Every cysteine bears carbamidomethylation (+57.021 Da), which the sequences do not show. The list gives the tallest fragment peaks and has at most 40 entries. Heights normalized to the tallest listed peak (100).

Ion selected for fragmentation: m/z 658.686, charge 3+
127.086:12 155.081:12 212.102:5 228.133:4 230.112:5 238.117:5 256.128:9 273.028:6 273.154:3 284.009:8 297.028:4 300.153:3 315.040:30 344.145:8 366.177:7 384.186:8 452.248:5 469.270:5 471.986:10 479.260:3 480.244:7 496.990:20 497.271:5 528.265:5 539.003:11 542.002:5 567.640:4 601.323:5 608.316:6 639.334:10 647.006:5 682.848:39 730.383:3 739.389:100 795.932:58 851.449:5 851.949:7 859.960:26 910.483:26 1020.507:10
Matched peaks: y6 at 608.316 | y10 at 1020.507 | y12++ at 639.334 | y13++ at 682.848 | y14++ at 739.389 | y15++ at 795.932 | y16++ at 859.960 | y17++ at 910.483 | b2 at 155.081 | b3 at 256.128 | b4 at 384.186 | b5 at 497.271 | y14-H2O++ at 730.383 | y16-NH3++ at 851.449 | b3-H2O at 238.117 | b4-H2O at 366.177 | b5-H2O at 479.260 | b5-NH3 at 480.244 | a2 at 127.086 | a3 at 228.133 | internal-TQ-H2O at 212.102 | internal-TQ at 230.112 | internal-VEA at 300.153 | y16-NH3++ iso1 at 851.949
Sequence: GPTQIISTRPSVEAFGGTR
Match confidence: 90%
PTMs: none | Matched intensity: 74% | Residues the ladder does not order: G1-P2, T8-R9, P10-E13, A14-R19

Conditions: Sample species: Homo sapiens. For these spectra the fragmentation method was HCD.